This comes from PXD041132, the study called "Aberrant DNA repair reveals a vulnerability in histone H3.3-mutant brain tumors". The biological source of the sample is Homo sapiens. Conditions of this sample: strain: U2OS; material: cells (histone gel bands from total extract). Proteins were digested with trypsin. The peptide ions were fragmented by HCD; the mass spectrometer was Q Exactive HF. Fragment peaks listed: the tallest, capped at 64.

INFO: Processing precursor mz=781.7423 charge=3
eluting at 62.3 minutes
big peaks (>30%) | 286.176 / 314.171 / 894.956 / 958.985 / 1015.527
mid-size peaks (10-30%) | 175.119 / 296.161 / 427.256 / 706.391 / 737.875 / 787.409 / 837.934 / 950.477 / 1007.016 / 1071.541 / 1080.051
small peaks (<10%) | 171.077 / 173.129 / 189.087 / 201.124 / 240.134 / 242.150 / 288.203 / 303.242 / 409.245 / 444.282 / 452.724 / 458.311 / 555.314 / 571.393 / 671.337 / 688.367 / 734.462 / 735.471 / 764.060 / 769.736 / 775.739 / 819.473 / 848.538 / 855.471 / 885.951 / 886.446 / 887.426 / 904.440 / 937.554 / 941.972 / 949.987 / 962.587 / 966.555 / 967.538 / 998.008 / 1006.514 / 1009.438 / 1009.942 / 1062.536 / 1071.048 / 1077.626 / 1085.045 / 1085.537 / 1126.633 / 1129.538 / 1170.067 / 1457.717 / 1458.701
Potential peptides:
  K(prop)ELQNTVSQLLESEGWNRR [highly likely, 90%]
Calculated monoisotopic mass: 2342.1979 Da; Intensity explained: 78%; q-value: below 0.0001
Labelled peaks: 175.12 is y(1) | 688.37 is y(5) | 904.44 is y(7) | 452.72 is y(7) 2+ | 737.88 is y(12) 2+ | 787.41 is y(13) 2+ | 837.93 is y(14) 2+ | 894.96 is y(15) 2+ | 958.99 is y(16) 2+ | 1015.53 is y(17) 2+ | 1080.05 is y(18) 2+ | 314.17 is b(2) | 427.26 is b(3) | 555.31 is b(4) | 949.99 is b(16) 2+ | 1085.05 is b(18) 2+ | 671.34 is y(5)-NH3 | 1129.54 is y(9)-NH3 | 1457.72 is y(12)-NH3 | 885.95 is y(15)-H2O 2+ | 886.45 is y(15)-NH3 2+ | 950.48 is y(16)-NH3 2+ | 1006.51 is y(17)-H2O 2+ | 1071.05 is y(18)-H2O 2+ | 1071.54 is y(18)-NH3 2+ | 296.16 is b(2)-H2O | 409.25 is b(3)-H2O | 286.18 is a(2) | 775.74 is precursor-H2O 3+ | 173.13 is int TV-CO | 201.12 is int TV | 242.15 is int LQ | 1085.54 is b(18) 2+ isotope